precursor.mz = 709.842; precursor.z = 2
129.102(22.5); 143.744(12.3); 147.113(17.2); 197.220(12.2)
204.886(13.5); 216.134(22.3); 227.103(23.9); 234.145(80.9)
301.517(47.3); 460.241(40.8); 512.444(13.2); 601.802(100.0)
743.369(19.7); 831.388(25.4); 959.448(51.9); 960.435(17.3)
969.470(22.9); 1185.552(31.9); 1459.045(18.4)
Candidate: TDVRTEEQPESK
ID confidence: 90%
Modifications: none
Molecular formula: C57H95N17O25
Calculated mass: 1417.6685 Da
Bond coverage: 5 of 11
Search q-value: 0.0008
Precursor neutral mass: 1417.669 Da
Fragment ions:
* 129.102 = y1-H2O
* 147.113 = y1
* 216.134 = y2-H2O
* 227.103 = internal PE
* 234.145 = y2
* 460.241 = y4
* 601.802 = y10^2
* 831.388 = b7
* 959.448 = b8
* 1185.552 = b10

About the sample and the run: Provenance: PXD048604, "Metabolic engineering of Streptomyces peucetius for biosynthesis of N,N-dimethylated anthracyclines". Source organism: Streptomyces peucetius subsp. caesius. The industrial Streptomyces peucetius strain G001 was engineered with aclarubicin and rhodomycin pathway genes and a dnrS deletion to produce N,N-dimethylated anthracyclines. Label-free quantitative proteomics of the engineered strain MAG304, grown in E1 medium and harvested after 2, 3 or 4 days, was used to check whether the P450 DoxA is abundant enough. Proteins were digested with trypsin. Measured on Q Exactive HF (HCD).